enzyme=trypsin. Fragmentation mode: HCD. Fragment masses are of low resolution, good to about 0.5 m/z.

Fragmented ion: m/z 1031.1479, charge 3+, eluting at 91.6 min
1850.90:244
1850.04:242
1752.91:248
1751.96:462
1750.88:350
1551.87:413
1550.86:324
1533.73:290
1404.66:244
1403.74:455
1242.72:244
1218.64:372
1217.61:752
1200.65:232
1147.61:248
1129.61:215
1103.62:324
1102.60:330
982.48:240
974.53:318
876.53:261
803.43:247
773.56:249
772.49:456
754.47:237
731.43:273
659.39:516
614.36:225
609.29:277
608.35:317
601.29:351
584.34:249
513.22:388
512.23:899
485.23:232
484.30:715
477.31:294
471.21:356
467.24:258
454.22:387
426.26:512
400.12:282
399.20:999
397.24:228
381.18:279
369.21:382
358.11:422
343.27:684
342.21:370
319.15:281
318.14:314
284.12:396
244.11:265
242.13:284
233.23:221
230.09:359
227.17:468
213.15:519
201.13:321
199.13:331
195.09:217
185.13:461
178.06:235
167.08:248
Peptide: DPEGLFLQDNIVAEFSVDENGH(+57.02)MSATAK
Certainty: tentative
Lower-ranked matches: DPEGLFLQDNIVAEFSVDE(+57.02)NGHMSATAK (speculative)
These differ only in where the modification sits.
Annotation (top candidate): 185.13 [a2], 195.09 [b2-H2O], 213.15 [b2], 342.21 [b3], 381.18 [b4-H2O], 399.20 [b4], 400.12 [b4 M+1], 477.31 [y5], 512.23 [b5], 513.22 [b5 M+1], 584.34 [y16+++], 608.35 [y6], 659.39 [b6], 731.43 [y20+++], 754.47 [b7-H2O], 772.49 [b7], 773.56 [b7 M+1], 1102.60 [y10], 1129.61 [b10], 1200.65 [y11-NH3], 1217.61 [y11], 1218.64 [y11 M+1], 1242.72 [b11], 1403.74 [y13], 1404.66 [y13 M+1], 1533.73 [y14-NH3], 1550.86 [y14], 1750.88 [y16], 1751.96 [y16 M+1], 1850.04 [y17], 1850.90 [y17 M+1]